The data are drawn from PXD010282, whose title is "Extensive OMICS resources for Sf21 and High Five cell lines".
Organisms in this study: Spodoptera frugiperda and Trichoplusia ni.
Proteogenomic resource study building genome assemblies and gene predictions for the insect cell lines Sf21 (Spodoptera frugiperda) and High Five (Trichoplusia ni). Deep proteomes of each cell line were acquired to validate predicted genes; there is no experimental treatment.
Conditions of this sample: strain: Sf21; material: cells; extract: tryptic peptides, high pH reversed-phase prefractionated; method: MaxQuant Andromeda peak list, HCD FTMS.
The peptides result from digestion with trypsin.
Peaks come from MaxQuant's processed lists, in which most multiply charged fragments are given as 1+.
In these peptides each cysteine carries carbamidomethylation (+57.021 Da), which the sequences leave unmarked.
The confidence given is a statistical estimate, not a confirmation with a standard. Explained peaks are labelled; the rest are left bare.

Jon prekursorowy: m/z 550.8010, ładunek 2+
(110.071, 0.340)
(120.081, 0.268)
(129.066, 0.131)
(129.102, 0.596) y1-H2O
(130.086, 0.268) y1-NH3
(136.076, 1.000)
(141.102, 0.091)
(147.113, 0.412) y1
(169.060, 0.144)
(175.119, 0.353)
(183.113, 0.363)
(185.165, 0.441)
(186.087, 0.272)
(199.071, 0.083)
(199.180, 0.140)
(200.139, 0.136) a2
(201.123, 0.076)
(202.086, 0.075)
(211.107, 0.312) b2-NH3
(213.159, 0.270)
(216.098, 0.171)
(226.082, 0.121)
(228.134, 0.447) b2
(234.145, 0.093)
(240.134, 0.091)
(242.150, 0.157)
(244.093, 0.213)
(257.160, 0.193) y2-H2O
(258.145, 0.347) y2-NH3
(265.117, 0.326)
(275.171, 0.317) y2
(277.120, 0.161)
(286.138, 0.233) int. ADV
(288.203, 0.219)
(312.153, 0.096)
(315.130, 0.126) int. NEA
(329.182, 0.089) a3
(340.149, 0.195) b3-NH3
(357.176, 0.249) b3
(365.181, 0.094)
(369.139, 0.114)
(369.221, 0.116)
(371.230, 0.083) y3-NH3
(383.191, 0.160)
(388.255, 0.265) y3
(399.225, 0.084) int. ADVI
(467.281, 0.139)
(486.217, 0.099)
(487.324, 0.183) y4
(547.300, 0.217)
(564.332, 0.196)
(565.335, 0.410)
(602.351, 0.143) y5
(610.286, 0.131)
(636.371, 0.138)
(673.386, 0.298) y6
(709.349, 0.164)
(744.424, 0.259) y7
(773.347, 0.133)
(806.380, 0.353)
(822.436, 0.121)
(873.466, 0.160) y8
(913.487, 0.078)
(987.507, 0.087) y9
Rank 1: LNEAADVIQK (0.99)
Modified residues: none
Formula: C47H81N13O17
Precursor mass error: +0.1 ppm
Matched intensity: 40%
Cleavages seen: 9 of 9
Observed mass: 1099.587 Da
Order taken from the database: none